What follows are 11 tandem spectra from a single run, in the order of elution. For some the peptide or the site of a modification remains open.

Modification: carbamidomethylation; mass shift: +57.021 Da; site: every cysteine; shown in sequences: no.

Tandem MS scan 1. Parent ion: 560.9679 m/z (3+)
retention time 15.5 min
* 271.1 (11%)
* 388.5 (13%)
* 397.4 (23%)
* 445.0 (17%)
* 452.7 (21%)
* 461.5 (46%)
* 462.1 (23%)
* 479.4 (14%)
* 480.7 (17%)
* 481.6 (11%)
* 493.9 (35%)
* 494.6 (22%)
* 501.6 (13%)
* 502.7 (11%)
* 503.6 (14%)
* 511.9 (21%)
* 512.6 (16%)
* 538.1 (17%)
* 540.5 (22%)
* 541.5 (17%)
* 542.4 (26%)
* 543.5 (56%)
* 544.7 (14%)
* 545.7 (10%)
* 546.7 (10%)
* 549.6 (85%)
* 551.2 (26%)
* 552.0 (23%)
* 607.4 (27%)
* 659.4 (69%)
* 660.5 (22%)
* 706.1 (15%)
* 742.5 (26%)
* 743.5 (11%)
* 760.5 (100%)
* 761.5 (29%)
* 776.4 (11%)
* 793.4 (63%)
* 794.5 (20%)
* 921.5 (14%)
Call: NRHAQGEKTTGINVR
Certainty: 0.99
Precursor error: +0.2 ppm
Bonds covered: 7 of 14
Neutral mass: 1679.882 Da
Annotation: 271.1 b2 | 397.4 b7++ | 445.0 y8++ | 461.5 b8++ | 479.4 b4 | 501.6 y4 | 511.9 b9++ | 538.1 y10++ | 607.4 b5 | 659.4 y6 | 660.5 y6 isotope | 706.1 y13++ | 760.5 y7 | 761.5 y7 isotope | 793.4 b7 | 794.5 b7 isotope | 921.5 b8

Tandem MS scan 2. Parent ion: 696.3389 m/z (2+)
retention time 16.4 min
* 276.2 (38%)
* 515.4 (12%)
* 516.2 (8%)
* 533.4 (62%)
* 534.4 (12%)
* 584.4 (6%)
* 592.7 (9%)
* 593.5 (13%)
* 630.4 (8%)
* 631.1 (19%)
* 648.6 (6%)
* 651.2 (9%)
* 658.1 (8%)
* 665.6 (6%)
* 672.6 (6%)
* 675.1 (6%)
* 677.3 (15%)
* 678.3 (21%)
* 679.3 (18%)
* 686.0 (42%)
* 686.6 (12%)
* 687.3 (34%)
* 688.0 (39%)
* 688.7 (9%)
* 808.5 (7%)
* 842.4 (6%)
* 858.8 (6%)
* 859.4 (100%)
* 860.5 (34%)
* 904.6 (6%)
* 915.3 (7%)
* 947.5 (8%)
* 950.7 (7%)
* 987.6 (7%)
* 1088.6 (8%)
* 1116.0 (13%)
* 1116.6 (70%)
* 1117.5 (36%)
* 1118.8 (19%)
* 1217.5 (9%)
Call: VGSAIRCDQETR
Certainty: 0.99
Precursor error: +0.7 ppm
Bonds covered: 6 of 11
Neutral mass: 1390.663 Da
Annotation: 276.2 y2 | 515.4 y4-H2O | 533.4 y4 | 534.4 y4 isotope | 584.4 b6 | 630.4 y5-H2O | 648.6 y5 | 687.3 precursor-H2O++ | 808.5 y6 | 842.4 b8-NH3 | 859.4 b8 | 860.5 b8 isotope | 947.5 y7-NH3 | 987.6 b9 | 1088.6 a10 | 1116.6 b10 | 1117.5 b10 isotope | 1217.5 b11

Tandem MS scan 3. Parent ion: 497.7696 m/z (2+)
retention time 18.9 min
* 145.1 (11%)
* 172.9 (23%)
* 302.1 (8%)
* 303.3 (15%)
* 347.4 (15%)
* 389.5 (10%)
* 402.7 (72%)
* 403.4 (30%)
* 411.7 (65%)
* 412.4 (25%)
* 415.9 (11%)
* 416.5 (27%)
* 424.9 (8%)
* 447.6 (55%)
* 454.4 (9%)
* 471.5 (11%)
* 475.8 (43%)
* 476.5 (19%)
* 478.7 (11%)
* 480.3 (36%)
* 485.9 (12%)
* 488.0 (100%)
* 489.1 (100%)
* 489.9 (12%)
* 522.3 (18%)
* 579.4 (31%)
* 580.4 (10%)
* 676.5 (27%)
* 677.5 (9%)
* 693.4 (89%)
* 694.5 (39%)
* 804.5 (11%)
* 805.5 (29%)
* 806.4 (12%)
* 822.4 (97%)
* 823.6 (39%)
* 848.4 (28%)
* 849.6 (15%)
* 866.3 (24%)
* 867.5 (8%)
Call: TAENYLRK
Certainty: 0.99
Precursor error: +0.3 ppm
Bonds covered: 7 of 7
Neutral mass: 993.525 Da
Annotation: 145.1 a2 | 172.9 b2 | 302.1 b3 | 303.3 y2 | 347.4 y5++ | 411.7 y6++ | 416.5 y3 | 424.9 b7++ | 447.6 y7++ | 579.4 y4 | 580.4 y4 isotope | 676.5 y5-NH3 | 677.5 y5-NH3 isotope | 693.4 y5 | 694.5 y5 isotope | 804.5 y6-H2O | 805.5 y6-NH3 | 806.4 y6-NH3 isotope | 822.4 y6 | 823.6 y6 isotope | 848.4 b7 | 849.6 b7 isotope

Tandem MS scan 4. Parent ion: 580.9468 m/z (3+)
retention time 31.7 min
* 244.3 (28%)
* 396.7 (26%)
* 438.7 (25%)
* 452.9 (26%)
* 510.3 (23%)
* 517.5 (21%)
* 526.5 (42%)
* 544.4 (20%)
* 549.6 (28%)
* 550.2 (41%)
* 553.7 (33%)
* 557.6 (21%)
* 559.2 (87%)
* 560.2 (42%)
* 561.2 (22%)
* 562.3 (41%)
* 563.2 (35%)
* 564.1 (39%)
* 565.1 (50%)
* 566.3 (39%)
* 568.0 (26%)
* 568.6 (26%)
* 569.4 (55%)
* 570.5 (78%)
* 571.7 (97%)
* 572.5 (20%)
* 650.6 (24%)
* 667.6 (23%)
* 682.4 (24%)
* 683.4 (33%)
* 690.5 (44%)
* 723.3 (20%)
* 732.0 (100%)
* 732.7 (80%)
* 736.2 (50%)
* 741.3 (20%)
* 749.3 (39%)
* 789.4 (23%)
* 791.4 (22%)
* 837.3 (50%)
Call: YDVRQELM(+15.99)DPAYPK
Certainty: 0.99
Precursor error: -0.2 ppm
Bonds covered: 6 of 13
Neutral mass: 1739.819 Da
Annotation: 244.3 y2 | 396.7 b6++ | 452.9 b7++ | 526.5 b8++ | 682.4 y11++ | 690.5 y6 | 732.0 y12++ | 749.3 b12++ | 791.4 b6 | 837.3 y7

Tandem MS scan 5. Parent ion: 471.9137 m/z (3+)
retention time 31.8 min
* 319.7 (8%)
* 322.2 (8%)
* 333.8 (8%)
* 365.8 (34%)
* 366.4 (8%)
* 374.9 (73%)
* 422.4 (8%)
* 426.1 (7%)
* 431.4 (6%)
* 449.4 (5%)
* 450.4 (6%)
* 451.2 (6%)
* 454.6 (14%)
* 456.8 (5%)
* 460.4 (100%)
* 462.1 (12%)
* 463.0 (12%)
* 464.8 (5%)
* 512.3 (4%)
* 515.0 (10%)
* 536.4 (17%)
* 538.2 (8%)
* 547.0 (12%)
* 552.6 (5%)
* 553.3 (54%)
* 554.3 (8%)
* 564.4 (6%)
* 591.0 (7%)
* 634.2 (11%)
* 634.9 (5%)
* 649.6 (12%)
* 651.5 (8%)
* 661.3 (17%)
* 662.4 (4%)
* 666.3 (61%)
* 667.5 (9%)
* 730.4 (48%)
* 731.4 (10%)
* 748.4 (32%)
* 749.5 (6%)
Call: KFYNLPSNQFR
Certainty: 0.99
Precursor error: -0.6 ppm
Bonds covered: 6 of 10
Neutral mass: 1412.719 Da
Annotation: 322.2 y2 | 333.8 b5++ | 374.9 y6++ | 422.4 y7-H2O++ or b3-NH3 | 431.4 y7++ | 450.4 y3 | 536.4 b4-NH3 | 547.0 b9++ | 553.3 b4 | 554.3 b4 isotope | 564.4 y4 | 651.5 y5 | 666.3 b5 | 667.5 b5 isotope | 748.4 y6 | 749.5 y6 isotope

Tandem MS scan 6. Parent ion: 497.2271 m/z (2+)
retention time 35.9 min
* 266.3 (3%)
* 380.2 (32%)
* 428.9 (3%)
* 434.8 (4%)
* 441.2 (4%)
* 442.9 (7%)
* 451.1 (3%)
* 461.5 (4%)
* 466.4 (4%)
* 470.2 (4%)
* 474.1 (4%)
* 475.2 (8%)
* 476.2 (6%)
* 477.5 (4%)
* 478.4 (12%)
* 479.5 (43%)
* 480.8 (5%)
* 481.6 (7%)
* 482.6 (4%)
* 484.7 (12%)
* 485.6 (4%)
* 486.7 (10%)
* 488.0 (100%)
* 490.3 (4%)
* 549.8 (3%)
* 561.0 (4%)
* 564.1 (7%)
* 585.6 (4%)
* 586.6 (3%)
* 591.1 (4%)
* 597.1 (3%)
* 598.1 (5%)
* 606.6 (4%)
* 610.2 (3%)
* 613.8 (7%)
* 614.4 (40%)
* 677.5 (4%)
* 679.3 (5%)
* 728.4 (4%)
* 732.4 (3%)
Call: SNLWLNCS
Certainty: 0.90
Precursor error: +1.1 ppm
Bonds covered: 3 of 7
Neutral mass: 992.440 Da
Annotation: 266.3 y2 | 380.2 y3 | 475.2 y4-H2O | 488.0 precursor-H2O++ | 614.4 b5 | 679.3 y5 | 728.4 b6

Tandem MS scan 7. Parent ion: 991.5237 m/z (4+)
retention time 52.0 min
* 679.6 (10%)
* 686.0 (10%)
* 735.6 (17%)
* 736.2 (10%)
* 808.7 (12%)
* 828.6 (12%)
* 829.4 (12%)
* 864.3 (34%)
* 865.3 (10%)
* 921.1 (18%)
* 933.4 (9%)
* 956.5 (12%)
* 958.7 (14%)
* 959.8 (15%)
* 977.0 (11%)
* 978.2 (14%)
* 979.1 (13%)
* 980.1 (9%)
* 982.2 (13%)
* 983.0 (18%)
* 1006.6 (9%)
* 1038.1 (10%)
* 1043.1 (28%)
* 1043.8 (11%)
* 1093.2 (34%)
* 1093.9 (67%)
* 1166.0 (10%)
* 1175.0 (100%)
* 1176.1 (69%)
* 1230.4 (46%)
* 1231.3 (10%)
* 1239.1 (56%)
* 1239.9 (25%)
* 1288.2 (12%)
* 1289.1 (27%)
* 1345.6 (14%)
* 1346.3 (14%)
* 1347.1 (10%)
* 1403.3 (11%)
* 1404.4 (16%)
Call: TKILSQELIAFIESSLEDGNLQETVSAISTALGDIEK
Certainty: 0.60
Competing matches: something else (confidence 0.40)
Neutral mass: 3962.066 Da
Annotation: 679.6 b12++ | 829.4 y8-NH3 | 933.4 y9 | 1038.1 b19++ | 1239.1 y24++ | 1288.2 y36+++

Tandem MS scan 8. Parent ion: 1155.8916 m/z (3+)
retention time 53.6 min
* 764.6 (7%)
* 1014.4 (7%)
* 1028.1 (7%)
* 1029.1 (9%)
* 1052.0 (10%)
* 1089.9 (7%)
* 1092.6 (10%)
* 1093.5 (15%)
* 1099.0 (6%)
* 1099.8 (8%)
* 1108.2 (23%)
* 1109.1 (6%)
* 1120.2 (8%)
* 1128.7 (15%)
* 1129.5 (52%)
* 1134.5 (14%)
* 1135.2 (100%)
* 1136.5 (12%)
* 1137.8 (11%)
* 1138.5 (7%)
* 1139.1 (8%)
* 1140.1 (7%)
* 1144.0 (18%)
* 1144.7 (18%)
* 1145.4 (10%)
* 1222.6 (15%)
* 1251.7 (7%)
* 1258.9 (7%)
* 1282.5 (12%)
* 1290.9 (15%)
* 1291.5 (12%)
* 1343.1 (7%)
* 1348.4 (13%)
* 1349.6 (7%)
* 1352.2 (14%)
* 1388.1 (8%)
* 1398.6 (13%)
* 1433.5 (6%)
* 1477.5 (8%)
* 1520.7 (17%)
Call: EALLSSAVDHGSDEARFWQDLM(+15.99)NIAGTTLSSK
Certainty: 0.90
Precursor error: +0.3 ppm
Bonds covered: 8 of 31
Neutral mass: 3464.653 Da
Annotation: 764.6 y8 | 1028.1 y18++ | 1092.6 y19++ | 1099.0 b20-H2O++ | 1108.2 b20++ | 1138.5 y11 | 1251.7 y12 | 1282.5 b13 | 1290.9 y23++ | 1348.4 y24++ | 1433.5 y26++

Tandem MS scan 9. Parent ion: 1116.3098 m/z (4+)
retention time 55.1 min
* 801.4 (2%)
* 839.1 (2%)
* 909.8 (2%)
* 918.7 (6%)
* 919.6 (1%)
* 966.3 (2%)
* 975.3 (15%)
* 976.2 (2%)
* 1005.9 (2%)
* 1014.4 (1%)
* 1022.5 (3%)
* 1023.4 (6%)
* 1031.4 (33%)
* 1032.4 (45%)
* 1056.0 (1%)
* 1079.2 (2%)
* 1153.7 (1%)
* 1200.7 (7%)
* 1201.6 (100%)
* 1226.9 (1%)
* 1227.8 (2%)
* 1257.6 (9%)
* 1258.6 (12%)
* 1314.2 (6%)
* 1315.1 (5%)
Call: HLEEPLSLQELDTSSGVLLPFFDPDTNIVYLCGKGDSSIR
Certainty: 0.60
Competing matches: something else (confidence 0.40)
Neutral mass: 4461.210 Da
Annotation: 918.7 b17++ | 975.3 b18++ | 1031.4 b19++ | 1257.6 y22++ | 1314.2 y23++

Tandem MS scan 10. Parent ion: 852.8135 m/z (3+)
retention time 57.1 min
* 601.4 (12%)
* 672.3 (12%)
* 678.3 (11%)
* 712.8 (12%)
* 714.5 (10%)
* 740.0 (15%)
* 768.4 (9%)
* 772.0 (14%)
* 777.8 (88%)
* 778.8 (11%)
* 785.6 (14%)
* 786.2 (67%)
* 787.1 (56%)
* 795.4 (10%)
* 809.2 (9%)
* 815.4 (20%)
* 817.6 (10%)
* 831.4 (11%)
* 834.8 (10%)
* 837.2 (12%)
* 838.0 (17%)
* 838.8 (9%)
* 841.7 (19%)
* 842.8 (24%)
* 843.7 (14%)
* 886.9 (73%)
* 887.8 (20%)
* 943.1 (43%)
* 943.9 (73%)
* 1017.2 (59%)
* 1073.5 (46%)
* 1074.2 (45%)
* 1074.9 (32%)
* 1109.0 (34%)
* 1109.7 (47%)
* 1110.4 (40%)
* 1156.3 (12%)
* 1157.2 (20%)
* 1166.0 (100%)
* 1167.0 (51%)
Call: ILLANFLAQTEALMKGKLPEEAR
Certainty: 0.90
Precursor error: +1.6 ppm
Bonds covered: 10 of 22
Neutral mass: 2555.419 Da
Annotation: 601.4 y5 | 678.3 y18+++ | 714.5 y6 | 740.0 y20+++ | 768.4 b7-NH3 | 785.6 b7 | 815.4 y22+++ | 886.9 y16++ | 943.1 y17++ | 1073.5 y19++ | 1109.0 y20++ | 1156.3 b21++ | 1166.0 y21++

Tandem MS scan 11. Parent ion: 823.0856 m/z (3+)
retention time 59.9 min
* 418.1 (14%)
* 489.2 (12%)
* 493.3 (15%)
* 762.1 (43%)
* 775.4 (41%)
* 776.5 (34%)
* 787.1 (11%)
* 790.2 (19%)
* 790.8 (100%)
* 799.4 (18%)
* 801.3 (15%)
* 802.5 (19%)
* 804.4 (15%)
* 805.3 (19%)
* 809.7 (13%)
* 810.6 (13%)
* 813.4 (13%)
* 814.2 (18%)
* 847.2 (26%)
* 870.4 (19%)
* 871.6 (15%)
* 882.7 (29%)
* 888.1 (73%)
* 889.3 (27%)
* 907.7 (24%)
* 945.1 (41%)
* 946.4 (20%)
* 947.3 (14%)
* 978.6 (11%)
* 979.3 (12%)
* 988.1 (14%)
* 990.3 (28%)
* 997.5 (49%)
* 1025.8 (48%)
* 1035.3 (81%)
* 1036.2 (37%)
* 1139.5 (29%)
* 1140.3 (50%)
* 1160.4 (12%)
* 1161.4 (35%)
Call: (+42.01)-M(+15.99)EVASQALGPLVTELYDVQAFK
Certainty: 0.90
Precursor error: -0.1 ppm
Bonds covered: 10 of 21
Neutral mass: 2466.235 Da
Annotation: 418.1 b3 | 489.2 b4 | 493.3 y4 | 762.1 y13++ | 775.4 b7 | 790.8 y14++ | 799.4 b15++ | 847.2 y15++ | 870.4 y7 | 882.7 y16++ | 888.1 b8 | 889.3 b8 isotope | 945.1 b9 | 988.1 b18++ | 990.3 y18++ | 1025.8 y19++ | 1139.5 y21++ | 1161.4 b21++

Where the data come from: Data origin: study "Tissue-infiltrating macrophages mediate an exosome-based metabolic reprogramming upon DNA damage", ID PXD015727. Organism of origin: Mus musculus. The study asks how persistent DNA damage in macrophages lacking the ERCC1-XPF repair endonuclease drives extracellular vesicle secretion and systemic metabolic changes. For proteomics, conditioned serum-free media from Ercc1-deficient (Er1F/-) and control (Er1F/+) bone marrow-derived macrophages were separated by SDS-PAGE. Each lane was cut into gel slices and analysed by label-free LC-MS/MS. Recorded for this sample: run type: fraction series; material: bone marrow-derived macrophage conditioned medium; medium: serum-free medium; time: 24 hours culture; extract: SDS-PAGE gel slices, in-gel trypsin digest. Protease for the digest: trypsin. Run on LTQ Orbitrap. Fragment masses are of low resolution, good to about 0.5 m/z.